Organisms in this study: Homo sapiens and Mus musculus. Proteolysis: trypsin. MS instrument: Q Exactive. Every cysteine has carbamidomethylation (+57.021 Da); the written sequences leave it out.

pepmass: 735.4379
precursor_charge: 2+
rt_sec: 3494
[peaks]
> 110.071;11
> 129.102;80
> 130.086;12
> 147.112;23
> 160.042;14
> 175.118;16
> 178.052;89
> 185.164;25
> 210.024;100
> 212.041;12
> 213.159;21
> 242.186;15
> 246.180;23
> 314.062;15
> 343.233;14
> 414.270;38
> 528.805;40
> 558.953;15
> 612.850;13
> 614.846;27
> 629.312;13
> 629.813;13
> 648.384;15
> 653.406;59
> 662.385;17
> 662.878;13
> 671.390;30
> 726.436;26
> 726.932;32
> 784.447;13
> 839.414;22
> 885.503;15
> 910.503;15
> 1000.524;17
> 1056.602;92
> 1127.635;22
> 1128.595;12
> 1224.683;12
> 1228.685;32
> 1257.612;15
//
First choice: KLTAPQKELSQVK, 0.99
Precursor error: -0.1 ppm; Explained intensity: 51%; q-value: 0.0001; Neutral mass: 1468.861 Da
Peaks accounted for: y1-H2O at 129.102; y1-NH3 at 130.086; y1 at 147.112; b2 at 242.186; y2 at 246.180; b3 at 343.233; b4 at 414.270; y9++ at 528.805; b11++ at 612.850; y11++ at 614.846; b12++ at 662.385; y12-NH3++ at 662.878; y12++ at 671.390; p-H2O++ at 726.436; p-H2O++ 13C at 726.932; y9 at 1056.602; y10 at 1127.635; b11 at 1224.683; y11 at 1228.685